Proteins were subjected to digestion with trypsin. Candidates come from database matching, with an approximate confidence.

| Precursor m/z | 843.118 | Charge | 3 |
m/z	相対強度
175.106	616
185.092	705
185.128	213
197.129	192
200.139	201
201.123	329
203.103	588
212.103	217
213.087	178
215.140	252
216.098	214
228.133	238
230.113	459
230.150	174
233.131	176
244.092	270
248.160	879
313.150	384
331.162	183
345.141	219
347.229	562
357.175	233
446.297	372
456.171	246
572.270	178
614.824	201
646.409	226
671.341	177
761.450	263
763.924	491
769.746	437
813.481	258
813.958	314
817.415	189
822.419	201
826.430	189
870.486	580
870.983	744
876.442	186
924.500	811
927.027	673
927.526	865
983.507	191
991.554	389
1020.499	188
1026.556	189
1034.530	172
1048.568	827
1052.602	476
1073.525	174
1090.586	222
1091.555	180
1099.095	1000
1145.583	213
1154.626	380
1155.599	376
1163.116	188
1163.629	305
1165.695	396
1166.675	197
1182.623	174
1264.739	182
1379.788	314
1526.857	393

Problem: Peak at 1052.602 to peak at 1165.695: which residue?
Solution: The observed gap, 113.093, agrees with the residue mass of leucine or isoleucine (L/I), 113.084.

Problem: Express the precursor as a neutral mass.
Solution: The expression (m/z − 1.00728) × 3 evaluates to 2526.332 Da.

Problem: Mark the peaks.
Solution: 175.106 a2, 185.092 b2-H2O, 200.139 int LN-CO, 201.123 int TV, 203.103 b2, 212.103 int TQ-H2O, 215.140 y4-NH3 2+, 216.098 int TN, 228.133 int LN, 230.113 int TQ, 230.150 y2-H2O, 244.092 int NE, 248.160 y2, 313.150 b3-H2O, 331.162 b3, 345.141 int TNE, 347.229 y3, 357.175 int NEL, 446.297 y4, 646.409 y6, 761.450 y7, 763.924 y13 2+, 870.486 y15 2+, 870.983 y15 2+ isotope, 924.500 y8, 927.027 y16 2+, 927.526 y16 2+ isotope, 991.554 y17 2+, 1048.568 y18 2+, 1052.602 y9, 1090.586 y19-NH3 2+, 1099.095 y19 2+, 1154.626 y20-NH3 2+, 1163.116 y20 2+, 1165.695 y10, 1182.623 b21-NH3 2+, 1264.739 y11, 1379.788 y12, 1526.857 y13

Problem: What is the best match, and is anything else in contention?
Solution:
- TTQTNELNVFDVLKYDTVVVTK, 99%

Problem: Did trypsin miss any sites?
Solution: Number missed: 1, directly after K14.

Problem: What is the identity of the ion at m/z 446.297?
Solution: The peak at m/z 446.297 comes from y4, that is, the last 4 residues (VVTK), charge 1+.

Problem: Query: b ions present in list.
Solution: b2 and b3.